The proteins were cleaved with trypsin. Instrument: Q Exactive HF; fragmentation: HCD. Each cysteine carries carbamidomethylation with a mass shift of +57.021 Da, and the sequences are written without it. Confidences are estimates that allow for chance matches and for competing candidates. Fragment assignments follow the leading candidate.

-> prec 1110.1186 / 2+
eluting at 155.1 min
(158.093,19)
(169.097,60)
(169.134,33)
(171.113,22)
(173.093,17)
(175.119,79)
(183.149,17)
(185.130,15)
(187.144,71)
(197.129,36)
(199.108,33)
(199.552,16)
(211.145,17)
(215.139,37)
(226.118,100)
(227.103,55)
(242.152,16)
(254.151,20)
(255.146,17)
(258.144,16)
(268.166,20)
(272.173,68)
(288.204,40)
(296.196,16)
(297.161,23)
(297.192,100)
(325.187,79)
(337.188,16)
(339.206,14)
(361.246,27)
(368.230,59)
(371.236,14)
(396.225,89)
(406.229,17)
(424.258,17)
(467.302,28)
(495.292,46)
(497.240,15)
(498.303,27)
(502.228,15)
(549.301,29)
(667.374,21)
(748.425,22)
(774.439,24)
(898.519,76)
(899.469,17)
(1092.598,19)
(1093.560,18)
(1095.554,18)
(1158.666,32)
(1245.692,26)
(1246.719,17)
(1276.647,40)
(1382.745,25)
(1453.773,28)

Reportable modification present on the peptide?
Negative.

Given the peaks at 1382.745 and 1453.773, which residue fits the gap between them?
The observed gap, 71.028, agrees with the residue mass of alanine (A), 71.037.

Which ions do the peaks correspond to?
361.246: y3
498.303: y4
1158.666: y10
1245.692: y11
1382.745: y12
1453.773: y13
169.097: b2
226.118: b3
325.187: b4
396.225: b5
495.292: b6
667.374: b8
297.192: a4
368.230: a5
242.152: int AVA

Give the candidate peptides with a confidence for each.
#1 PAGVAVATVAHSPLSSLYHTLK (prob. 99%)